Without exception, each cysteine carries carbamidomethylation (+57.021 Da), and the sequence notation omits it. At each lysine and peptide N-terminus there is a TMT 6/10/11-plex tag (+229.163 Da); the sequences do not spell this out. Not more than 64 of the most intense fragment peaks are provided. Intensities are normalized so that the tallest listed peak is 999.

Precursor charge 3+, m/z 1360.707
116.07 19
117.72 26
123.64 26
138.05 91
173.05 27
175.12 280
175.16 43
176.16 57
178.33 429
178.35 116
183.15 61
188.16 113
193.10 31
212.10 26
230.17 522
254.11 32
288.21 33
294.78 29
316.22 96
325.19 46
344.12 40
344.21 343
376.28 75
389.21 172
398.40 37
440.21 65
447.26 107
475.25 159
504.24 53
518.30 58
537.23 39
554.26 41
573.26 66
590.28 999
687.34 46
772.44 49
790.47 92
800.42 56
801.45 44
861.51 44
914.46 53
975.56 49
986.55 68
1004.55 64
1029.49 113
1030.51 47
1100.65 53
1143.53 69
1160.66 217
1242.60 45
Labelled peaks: 175.12 (y1 +R); 389.21 (y3 +VD); 504.24 (y4 +D); 861.51 (y5 +K); 1160.66 (y7 +LW); 975.56 (y12^2); 344.21 (b1 +N); 475.25 (b2 +M); 590.28 (b3 +D); 800.42 (b5 +PL); 914.46 (b6 +N); 1029.49 (b7 +D); 1143.53 (b8 +N); 1242.60 (b9 +V); 573.26 (b3-NH3); 316.22 (a1); 447.26 (a2); 325.19 (int. PLN); 344.12 (int. NDN); 440.21 (int. DPLN); 554.26 (int. PLNDN); 230.17 (whole tag)
Suggested sequence: NMDPLNDNVTSLLNASSDKFVADLWKDVDR
P(correct): 0.90
Alternatives: none close
Molecular formula: C170[13C]12H290N43[15N]3O57S; Calculated monoisotopic mass: 4079.1242 Da; Share of listed intensity explained: 67%; Bonds covered: 14 of 29; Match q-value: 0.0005; From protein: Myosin-11 (MYH11, P35749); Residues: 595-624; Precursor neutral mass: 4079.099 Da

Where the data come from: The origin of the sample is Homo sapiens. Lower extremity artery tissue from amputations; proteins digested and TMT6-labelled, pooled, analysed by LC-MS/MS on a TripleTOF 5600 with a 95 min gradient, two repeat injections. Conditions of this sample: material: lower extremity artery. The proteins underwent trypsin digestion. Precursors were fragmented using HCD; instrument: TripleTOF 5600.